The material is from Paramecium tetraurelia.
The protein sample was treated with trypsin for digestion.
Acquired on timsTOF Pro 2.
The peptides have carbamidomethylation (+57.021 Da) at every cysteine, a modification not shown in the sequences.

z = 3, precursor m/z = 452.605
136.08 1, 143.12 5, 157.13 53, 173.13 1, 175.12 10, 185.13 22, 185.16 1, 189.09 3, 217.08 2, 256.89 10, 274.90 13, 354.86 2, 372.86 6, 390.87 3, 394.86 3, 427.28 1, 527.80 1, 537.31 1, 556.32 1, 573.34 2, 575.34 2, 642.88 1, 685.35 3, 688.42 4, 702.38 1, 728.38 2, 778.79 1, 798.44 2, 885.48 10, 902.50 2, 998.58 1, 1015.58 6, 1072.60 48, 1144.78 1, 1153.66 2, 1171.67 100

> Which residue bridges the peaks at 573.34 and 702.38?
Delta = 129.04; match: glutamate (E) (residue mass 129.04).

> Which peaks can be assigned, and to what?
175.12 y1, 573.34 y4, 702.38 y5, 902.50 y7, 1015.58 y8, 1072.60 y9, 1171.67 y10, 642.88 y11^2+, 185.13 b2, 427.28 y3-NH3, 556.32 y4-NH3, 685.35 y5-NH3, 798.44 y6-NH3, 885.48 y7-NH3, 527.80 y9-H2O^2+, 1153.66 y10-H2O, 157.13 a2

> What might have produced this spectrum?
- AIVGISLEEIRR [0.99]

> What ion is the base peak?
The signal at m/z 1171.67 corresponds to y10, namely the last 10 residues (VGISLEEIRR), charge 1+.

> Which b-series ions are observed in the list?
b2.

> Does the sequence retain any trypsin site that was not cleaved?
The count is 1, after R11.

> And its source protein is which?
Large ribosomal subunit protein eL24-related N-terminal domain-containing protein (GSPATT00038066001, A0CFQ8), residues 83 to 94; it is shared, with other genes numbering 6.